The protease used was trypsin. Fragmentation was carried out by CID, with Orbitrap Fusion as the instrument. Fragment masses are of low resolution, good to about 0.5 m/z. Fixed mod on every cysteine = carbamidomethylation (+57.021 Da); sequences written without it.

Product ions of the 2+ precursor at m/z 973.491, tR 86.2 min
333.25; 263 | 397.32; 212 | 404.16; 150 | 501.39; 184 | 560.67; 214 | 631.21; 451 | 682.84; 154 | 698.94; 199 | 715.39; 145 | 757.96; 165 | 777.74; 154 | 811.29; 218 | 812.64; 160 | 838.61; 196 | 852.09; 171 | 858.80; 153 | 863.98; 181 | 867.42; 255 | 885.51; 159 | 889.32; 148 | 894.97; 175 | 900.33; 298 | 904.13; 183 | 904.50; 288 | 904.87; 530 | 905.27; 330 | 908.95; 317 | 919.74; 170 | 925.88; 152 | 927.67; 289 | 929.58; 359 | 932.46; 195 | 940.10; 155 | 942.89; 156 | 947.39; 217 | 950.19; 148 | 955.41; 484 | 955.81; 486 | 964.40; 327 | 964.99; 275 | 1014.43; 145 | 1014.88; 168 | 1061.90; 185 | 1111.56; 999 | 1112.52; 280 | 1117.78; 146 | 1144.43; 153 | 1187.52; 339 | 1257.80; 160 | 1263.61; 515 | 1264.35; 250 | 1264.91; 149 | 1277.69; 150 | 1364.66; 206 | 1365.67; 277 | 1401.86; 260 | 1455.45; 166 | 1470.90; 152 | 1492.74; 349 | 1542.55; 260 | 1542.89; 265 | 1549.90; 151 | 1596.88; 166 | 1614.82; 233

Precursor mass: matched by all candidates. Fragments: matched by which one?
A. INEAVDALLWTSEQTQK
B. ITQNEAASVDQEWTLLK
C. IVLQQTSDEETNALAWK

Choice C (IVLQQTSDEETNALAWK).

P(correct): 0.99
Annotation:
y(2) 333.25
y(3) 404.16
y(12)^2+ 682.84
y(15)^2+ or b(8)-H2O 867.42
b(8) 885.51
y(8) 932.46
precursor-H2O^2+ 964.40
b(9) 1014.43
y(11) 1263.61
y(12) 1364.66
y(13) 1492.74
b(14) 1542.89
b(15)-NH3 1596.88